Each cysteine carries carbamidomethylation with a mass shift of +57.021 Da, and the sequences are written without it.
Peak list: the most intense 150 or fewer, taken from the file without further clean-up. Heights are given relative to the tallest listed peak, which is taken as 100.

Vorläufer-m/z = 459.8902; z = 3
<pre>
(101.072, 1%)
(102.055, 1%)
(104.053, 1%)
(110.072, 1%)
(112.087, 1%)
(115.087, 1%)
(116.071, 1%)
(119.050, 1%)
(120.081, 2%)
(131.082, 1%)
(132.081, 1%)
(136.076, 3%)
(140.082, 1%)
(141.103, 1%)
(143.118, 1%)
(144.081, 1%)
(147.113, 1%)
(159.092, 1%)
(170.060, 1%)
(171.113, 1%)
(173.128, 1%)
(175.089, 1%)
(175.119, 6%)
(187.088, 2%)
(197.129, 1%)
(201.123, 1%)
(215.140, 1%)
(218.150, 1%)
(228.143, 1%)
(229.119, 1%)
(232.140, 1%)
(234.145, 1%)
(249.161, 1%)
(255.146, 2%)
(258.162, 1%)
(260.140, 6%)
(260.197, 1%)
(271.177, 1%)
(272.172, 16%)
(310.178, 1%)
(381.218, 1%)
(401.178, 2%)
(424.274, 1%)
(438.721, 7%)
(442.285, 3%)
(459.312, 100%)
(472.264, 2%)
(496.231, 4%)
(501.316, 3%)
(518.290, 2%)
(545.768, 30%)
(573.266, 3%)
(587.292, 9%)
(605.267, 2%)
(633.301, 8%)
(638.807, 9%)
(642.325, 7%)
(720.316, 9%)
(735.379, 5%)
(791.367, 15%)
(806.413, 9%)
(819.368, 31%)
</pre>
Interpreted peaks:
y_9^2+: 545.77
y_2: 272.17
y_10^2+: 638.81
y_7^2+: 438.72
a_2: 260.14
y_1: 175.12
y_8^2+: 496.23
y_5: 573.27
imm F: 120.08
y_2-NH3: 255.15
imm W: 159.09
imm R-NH3: 112.09
imm E: 102.06
Sequence: TWVDRFDGEPR, probability 0.99
Modified residues: none
Theoretical neutral mass: 1376.6473 Da
Error: +1.1 ppm
Observed mass: 1376.649 Da
Order not shown by the fragments: R5-F6, D7-E9

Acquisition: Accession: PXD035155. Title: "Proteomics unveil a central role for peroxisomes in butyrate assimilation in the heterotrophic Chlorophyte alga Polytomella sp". Sample species: Polytomella sp. SAG 198.80. The sample: strain: SAG 198.80; material: cells; medium: HAP medium with acetate (1 gC/L); time: exponential growth phase. The peptides result from digestion with trypsin. Measured on Q Exactive HF.